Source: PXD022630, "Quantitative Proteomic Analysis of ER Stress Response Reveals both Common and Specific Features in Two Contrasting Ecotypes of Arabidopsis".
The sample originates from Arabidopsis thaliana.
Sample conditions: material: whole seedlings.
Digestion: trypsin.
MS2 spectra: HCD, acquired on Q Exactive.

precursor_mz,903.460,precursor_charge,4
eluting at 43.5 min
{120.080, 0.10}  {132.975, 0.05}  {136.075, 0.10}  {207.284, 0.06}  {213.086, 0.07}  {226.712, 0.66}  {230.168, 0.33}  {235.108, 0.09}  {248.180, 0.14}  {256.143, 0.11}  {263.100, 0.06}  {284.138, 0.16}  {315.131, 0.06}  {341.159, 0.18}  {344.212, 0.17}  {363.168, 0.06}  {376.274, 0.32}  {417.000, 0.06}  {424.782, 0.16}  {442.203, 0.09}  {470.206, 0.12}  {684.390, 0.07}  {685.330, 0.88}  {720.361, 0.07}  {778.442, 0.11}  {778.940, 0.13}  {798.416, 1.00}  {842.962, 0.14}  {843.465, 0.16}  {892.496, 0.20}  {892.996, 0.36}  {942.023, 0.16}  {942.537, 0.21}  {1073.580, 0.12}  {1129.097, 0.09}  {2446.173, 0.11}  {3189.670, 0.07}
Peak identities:
mz,ion
376.274,y1
424.782,y3 2+
684.390,y8 2+
778.442,y10 2+
842.962,y11 2+
892.496,y12 2+
942.023,y13 2+
344.212,b1
685.330,b4
798.416,b5
235.108,int(DF-CO)
256.143,int(PW-CO)
263.100,int(DF)
284.138,int(PW)
315.131,int(GEAG)
341.159,int(PWG)
470.206,int(PWGE)
120.080,imm F
230.168,whole tag
778.940,y10 2+ iso1
843.465,y11 2+ iso1
892.996,y12 2+ iso1
942.537,y13 2+ iso1
Hits:
1. (+229.16)-NPEDIPWGEAGADFVVESTGVFTDK(+229.16)DK(+229.16)	probable, 90%
Modified residues: a TMT 6/10/11-plex tag on the N-terminus, a TMT 6/10/11-plex tag on K25 and a TMT 6/10/11-plex tag on K27
Molecular formula: C154[13C]12H251N34[15N]3O52
Matched intensity: 75%
Backbone bonds with an ion: 10 of 26
Order not shown by the fragments: P2-D4, P6-F14, S18-T19, G20-D24, K25-D26